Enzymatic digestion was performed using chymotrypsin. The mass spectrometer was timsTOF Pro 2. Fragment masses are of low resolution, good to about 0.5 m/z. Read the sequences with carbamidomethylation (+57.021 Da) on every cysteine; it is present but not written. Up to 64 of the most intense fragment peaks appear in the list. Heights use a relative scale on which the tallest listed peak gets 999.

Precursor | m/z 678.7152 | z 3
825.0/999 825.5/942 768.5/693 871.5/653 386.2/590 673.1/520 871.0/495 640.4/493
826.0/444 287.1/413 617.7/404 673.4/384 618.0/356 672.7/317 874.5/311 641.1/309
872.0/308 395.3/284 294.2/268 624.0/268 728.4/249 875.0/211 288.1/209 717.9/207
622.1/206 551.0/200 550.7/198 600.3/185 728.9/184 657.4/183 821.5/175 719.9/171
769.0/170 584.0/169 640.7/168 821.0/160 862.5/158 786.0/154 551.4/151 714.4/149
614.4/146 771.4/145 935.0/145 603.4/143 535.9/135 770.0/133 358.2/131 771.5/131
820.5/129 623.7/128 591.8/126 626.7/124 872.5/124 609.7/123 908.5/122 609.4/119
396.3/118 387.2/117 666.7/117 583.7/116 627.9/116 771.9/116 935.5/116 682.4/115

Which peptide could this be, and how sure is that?
DGNVITAKRTAAVSAIATKF
Estimated confidence: very high
Other contenders: -

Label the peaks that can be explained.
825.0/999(y16++) 825.5/942(?) 768.5/693(y15++) 871.5/653(?) 386.2/590(b4) 673.1/520(parent-H2O+++) 871.0/495(b18++) 640.4/493(b13-H2O++ or y19+++)
826.0/444(?) 287.1/413(b3) 617.7/404(?) 673.4/384(?) 618.0/356(?) 672.7/317(?) 874.5/311(y17++) 641.1/309(?)
872.0/308(?) 395.3/284(y3) 294.2/268(y2) 624.0/268(?) 728.4/249(b15++) 875.0/211(?) 288.1/209(?) 717.9/207(y14++)
622.1/206(?) 551.0/200(?) 550.7/198(?) 600.3/185(b6) 728.9/184(?) 657.4/183(?) 821.5/175(?) 719.9/171(?)
769.0/170(?) 584.0/169(?) 640.7/168(?) 821.0/160(?) 862.5/158(?) 786.0/154(?) 551.4/151(?) 714.4/149(?)
614.4/146(?) 771.4/145(?) 935.0/145(b19++) 603.4/143(?) 535.9/135(?) 770.0/133(?) 358.2/131(?) 771.5/131(?)
820.5/129(b17++) 623.7/128(?) 591.8/126(?) 626.7/124(?) 872.5/124(?) 609.7/123(?) 908.5/122(?) 609.4/119(?)
396.3/118(?) 387.2/117(b4 13C) 666.7/117(?) 583.7/116(?) 627.9/116(?) 771.9/116(?) 935.5/116(?) 682.4/115(y13++)

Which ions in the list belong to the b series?
b3, b4, b6, b15, b17, b18 and b19.

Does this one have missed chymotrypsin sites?
Zero.

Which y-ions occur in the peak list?
y2, y3, y13, y14, y15, y16 and y17.